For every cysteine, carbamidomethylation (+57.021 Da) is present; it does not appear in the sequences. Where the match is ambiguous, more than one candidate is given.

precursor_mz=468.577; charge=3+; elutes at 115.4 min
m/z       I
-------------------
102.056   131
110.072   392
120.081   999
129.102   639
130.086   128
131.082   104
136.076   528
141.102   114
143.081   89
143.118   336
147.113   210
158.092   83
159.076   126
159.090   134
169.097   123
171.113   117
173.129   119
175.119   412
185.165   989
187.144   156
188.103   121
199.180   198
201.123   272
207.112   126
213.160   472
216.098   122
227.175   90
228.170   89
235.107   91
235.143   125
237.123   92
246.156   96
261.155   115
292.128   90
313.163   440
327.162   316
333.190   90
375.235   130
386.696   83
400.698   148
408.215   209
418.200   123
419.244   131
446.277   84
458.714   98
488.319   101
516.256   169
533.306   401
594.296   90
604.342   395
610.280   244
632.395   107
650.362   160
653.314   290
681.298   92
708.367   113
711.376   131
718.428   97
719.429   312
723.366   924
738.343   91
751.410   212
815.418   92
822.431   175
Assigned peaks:
y1 +R 175.12
y2 +A 246.16
y3 +S 333.19
y4 +L 446.28
y5 +S 533.31
y6 +A 604.34
y7 +F 751.41
b4 516.26
b5 +H 653.31
b5++ 327.16
b6++ +F 400.70
y1-NH3 158.09
immonium H 110.07
immonium F 120.08
Ranking:
* DRPFHFASLSAR (99%)
Calculated mass: 1402.7106 Da
Backbone bonds with an ion: 8 of 11
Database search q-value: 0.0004
Precursor neutral mass: 1402.709 Da
Stretches of unproven order: D1-F4

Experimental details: Sample conditions: organism: Synechococcus; treatment: uninfected. Proteins were subjected to digestion with trypsin. Measured on Q Exactive (HCD).